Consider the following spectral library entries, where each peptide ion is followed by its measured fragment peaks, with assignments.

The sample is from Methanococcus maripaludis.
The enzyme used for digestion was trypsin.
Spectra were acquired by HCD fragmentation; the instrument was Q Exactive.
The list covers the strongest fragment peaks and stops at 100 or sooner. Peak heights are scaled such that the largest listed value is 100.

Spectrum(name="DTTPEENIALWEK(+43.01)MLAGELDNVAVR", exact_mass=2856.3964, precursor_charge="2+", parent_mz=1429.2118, mz=[199.109, 211.145, 216.667, 216.680, 227.104, 228.135, 229.155, 243.134, 274.188, 285.193, 288.205, 299.173, 303.387, 303.403, 304.164, 345.225, 355.161, 356.146, 410.202, 412.256, 427.231, 444.295, 470.189, 471.176, 471.260, 487.216, 533.208, 555.280, 558.337, 580.278, 583.274, 637.288, 654.312, 673.365, 698.301, 725.469, 750.368, 767.392, 770.288, 786.450, 787.310, 855.375, 864.371, 865.361, 882.382, 900.391, 954.408, 971.432, 972.514, 995.511, 1043.551, 1061.529, 1066.505, 1068.488, 1072.558, 1084.521, 1156.636, 1167.591, 1241.595, 1249.147, 1270.600, 1287.678, 1290.665, 1291.652, 1331.978, 1341.645, 1350.708, 1373.677, 1377.693, 1379.700, 1384.693, 1386.791, 1399.182, 1399.649, 1407.698, 1409.416, 1411.714, 1415.775, 1441.748, 1458.771, 1528.766, 1544.819, 1558.837, 1569.790, 1570.785, 1587.827, 1713.837, 1720.004, 1730.890, 1756.877, 1773.903, 1843.985, 1869.934, 1886.985, 1915.019, 1941.002, 1958.028, 1959.006, 2055.076, 2142.124], rel=[7.4, 7.6, 12.4, 20.7, 20.1, 8.5, 26.3, 8.8, 9.4, 7.7, 6.5, 6.1, 7.6, 6.2, 6.3, 33.0, 8.2, 32.1, 6.1, 9.4, 6.0, 6.2, 47.2, 6.3, 7.2, 7.1, 6.2, 10.1, 57.3, 6.4, 33.6, 9.1, 17.6, 25.6, 7.1, 16.9, 7.1, 9.6, 10.1, 30.7, 12.6, 6.7, 6.6, 9.7, 13.0, 26.0, 11.3, 11.4, 100.0, 9.3, 85.3, 6.3, 12.4, 7.2, 7.6, 7.3, 56.4, 6.2, 6.3, 14.7, 6.7, 58.3, 8.0, 6.2, 6.4, 9.7, 7.3, 9.5, 7.2, 6.9, 7.3, 9.3, 9.5, 10.0, 27.6, 7.3, 9.1, 29.3, 19.2, 23.6, 7.4, 29.8, 8.6, 8.6, 26.5, 24.5, 6.5, 8.2, 70.3, 34.5, 28.7, 33.2, 17.3, 18.0, 43.0, 38.2, 28.5, 10.8, 9.8, 12.4], label=["internal TP", "", "", "", "internal PE", "internal NI", "", "internal EL", "y2", "", "", "internal NIA", "", "", "", "y3", "", "internal PEE", "", "internal NIAL", "", "y4", "internal PEEN", "", "", "", "", "", "y5", "", "internal PEENI", "", "internal PEENIA", "y6", "", "", "", "", "b7-NH3", "y7", "b7", "", "", "", "b8-H2O", "b8", "b9-NH3", "b9", "y9", "", "y10", "", "b10-H2O", "", "", "b10", "y11", "", "", "", "b11", "y12", "", "", "", "", "", "", "", "", "", "", "", "b12", "", "", "", "", "y13-NH3", "y13", "", "", "", "", "y14-NH3", "y14", "", "", "", "y15-NH3", "y15", "", "", "y16", "", "y17-NH3", "y17", "", "", ""])
Confidence in the match: 90%

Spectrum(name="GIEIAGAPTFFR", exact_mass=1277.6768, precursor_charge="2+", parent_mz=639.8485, mz=[88.377, 96.270, 97.066, 101.060, 101.072, 102.056, 104.054, 110.072, 112.087, 115.076, 115.087, 116.071, 120.081, 121.102, 123.081, 127.087, 129.066, 129.103, 136.076, 139.112, 143.118, 147.077, 157.098, 157.134, 158.093, 169.086, 169.134, 171.104, 171.113, 171.122, 175.120, 181.097, 183.102, 183.150, 185.129, 185.166, 187.071, 187.145, 197.129, 199.108, 199.181, 201.124, 213.088, 214.155, 215.140, 225.123, 227.176, 229.119, 242.150, 243.134, 251.103, 267.160, 268.166, 271.178, 272.159, 272.173, 285.193, 296.161, 299.172, 300.156, 303.179, 303.382, 303.404, 322.189, 325.188, 326.171, 328.167, 334.182, 343.198, 353.183, 367.235, 371.193, 385.247, 412.231, 413.239, 428.215, 439.256, 452.229, 456.283, 471.258, 481.239, 484.275, 499.251, 540.290, 570.302, 631.343, 650.330, 652.419, 667.358, 738.395, 749.347, 778.392, 795.417, 849.428, 858.454, 859.458, 866.454, 866.552, 979.538, 1108.582], rel=[3.5, 3.7, 5.0, 3.2, 3.6, 14.4, 3.1, 4.9, 1.9, 3.9, 1.8, 2.4, 13.6, 2.5, 5.5, 17.8, 4.1, 11.2, 11.3, 2.3, 74.3, 2.4, 2.2, 3.0, 3.2, 3.3, 3.2, 2.0, 70.0, 2.6, 22.0, 3.8, 3.1, 3.5, 3.6, 2.2, 2.2, 3.6, 12.7, 2.5, 2.6, 3.9, 2.2, 1.9, 21.3, 2.0, 1.8, 3.8, 10.3, 11.2, 2.3, 2.6, 3.1, 2.4, 2.2, 3.1, 2.5, 6.5, 2.1, 53.4, 2.1, 4.4, 3.1, 4.1, 3.2, 5.7, 4.0, 4.8, 2.1, 8.1, 2.7, 13.8, 3.7, 1.9, 7.2, 1.9, 3.7, 2.4, 3.2, 1.9, 2.5, 2.2, 2.3, 3.1, 1.9, 3.7, 5.7, 5.9, 53.4, 10.8, 1.9, 2.0, 96.4, 3.3, 3.1, 3.6, 100.0, 2.1, 28.9, 10.7], label=["", "", "", "", "internal AG-CO", "immonium E", "", "", "immonium R-NH3", "", "", "", "immonium F", "", "", "", "internal AG", "", "", "", "a2", "", "", "internal IA-CO", "y1-NH3", "", "", "", "b2", "", "y1", "internal PT-H2O", "", "", "internal IA", "", "", "", "", "internal PT", "", "", "", "", "internal IE-CO", "internal IE-H2O", "", "", "internal IAG", "internal IE", "", "", "", "", "a3", "", "", "", "", "b3", "", "", "", "y2", "", "", "", "", "", "", "", "internal EIAG", "a4", "", "b4", "", "", "y3-NH3", "a5", "", "", "b5", "", "", "y4", "", "y5-NH3", "", "y5", "y6", "", "y7-NH3", "y7", "y8-NH3", "", "", "y8", "", "y9", "y10"])
Confidence in the match: 99%